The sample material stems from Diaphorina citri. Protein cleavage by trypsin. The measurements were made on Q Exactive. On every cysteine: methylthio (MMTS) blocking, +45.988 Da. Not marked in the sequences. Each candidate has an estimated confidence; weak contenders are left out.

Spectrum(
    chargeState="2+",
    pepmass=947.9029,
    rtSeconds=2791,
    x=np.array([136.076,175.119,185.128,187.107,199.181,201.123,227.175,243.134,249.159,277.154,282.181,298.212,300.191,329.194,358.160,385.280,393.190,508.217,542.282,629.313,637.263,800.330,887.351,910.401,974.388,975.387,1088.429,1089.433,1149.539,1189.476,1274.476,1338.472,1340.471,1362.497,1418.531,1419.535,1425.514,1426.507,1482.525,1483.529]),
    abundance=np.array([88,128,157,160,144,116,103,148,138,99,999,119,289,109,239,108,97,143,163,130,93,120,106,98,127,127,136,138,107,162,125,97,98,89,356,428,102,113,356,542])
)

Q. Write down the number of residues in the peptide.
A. Residues: 17.

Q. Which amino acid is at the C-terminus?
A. Arginine, i.e. R.

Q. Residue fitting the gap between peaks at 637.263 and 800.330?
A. Observed 163.067, residue mass 163.063, matched to tyrosine (Y).

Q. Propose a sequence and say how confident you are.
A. VSLIGSCTNSSYEDM[Oxidation]AR, very high

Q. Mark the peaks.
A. 136.076 = Imm-Y; 175.119 = y1; 187.107 = b2; 199.181 = LI-CO internal; 201.123 = SL internal; 227.175 = LI internal; 282.181 = b3-H2O; 300.191 = b3; 329.194 = y3-CH4SO; 393.190 = y3; 508.217 = y4; 637.263 = y5; 800.330 = y6; 887.351 = y7; 974.388 = y8; 975.387 = y8 M+1; 1088.429 = y9; 1089.433 = y9 M+1; 1189.476 = y10; 1274.476 = y11-CH4SO; 1338.472 = y11; 1418.531 = y13-CH4SO; 1419.535 = y13-CH4SO M+1; 1425.514 = y12; 1426.507 = y12 M+1; 1482.525 = y13; 1483.529 = y13 M+1

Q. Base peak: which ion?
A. The signal at m/z 282.181 is annotated b3-H2O: the first 3 residues (VSL), charge 1+ after loss of water.

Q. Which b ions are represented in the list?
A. b2 and b3.

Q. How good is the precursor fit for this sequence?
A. Calculated m/z: 947.9026; error: +0.3 ppm.

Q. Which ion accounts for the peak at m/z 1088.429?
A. The signal at m/z 1088.429 corresponds to y9, namely the last 9 residues (NSSYEDMAR), charge 1+.